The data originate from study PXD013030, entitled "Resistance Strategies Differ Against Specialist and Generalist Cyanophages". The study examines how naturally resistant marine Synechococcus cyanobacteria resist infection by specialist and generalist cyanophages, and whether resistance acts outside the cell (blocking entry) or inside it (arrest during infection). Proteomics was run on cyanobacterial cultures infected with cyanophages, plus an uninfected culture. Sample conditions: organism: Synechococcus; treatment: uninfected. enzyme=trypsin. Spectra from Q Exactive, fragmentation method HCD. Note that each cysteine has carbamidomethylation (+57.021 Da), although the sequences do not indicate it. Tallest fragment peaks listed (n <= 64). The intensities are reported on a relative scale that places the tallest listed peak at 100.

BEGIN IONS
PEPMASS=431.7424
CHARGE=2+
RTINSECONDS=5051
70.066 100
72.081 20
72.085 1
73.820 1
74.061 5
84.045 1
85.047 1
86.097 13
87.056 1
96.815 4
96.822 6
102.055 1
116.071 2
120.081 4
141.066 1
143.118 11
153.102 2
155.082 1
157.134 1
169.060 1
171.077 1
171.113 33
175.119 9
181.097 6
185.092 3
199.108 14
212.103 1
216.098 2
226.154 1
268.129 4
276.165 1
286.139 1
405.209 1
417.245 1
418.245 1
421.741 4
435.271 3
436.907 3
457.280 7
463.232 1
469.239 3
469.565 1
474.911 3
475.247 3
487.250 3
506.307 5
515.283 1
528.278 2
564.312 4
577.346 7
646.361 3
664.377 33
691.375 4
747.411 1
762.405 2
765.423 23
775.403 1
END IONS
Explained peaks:
ion	m/z
y1	175.119
y3	435.271
y4	506.307
y5	577.346
y6	664.377
y7	765.423
b2	199.108
b3	286.139
y3-NH3	418.245
y6-H2O	646.361
y7-H2O	747.411
b2-H2O	181.097
b3-H2O	268.129
a2	171.113
immonium P	70.066
immonium T	74.061
immonium L/I	86.097
immonium F	120.081
Best hit: PTSAAFLR
Assignment confidence: 0.99
Modifications: none; Residues whose order the peaks leave open: F6-L7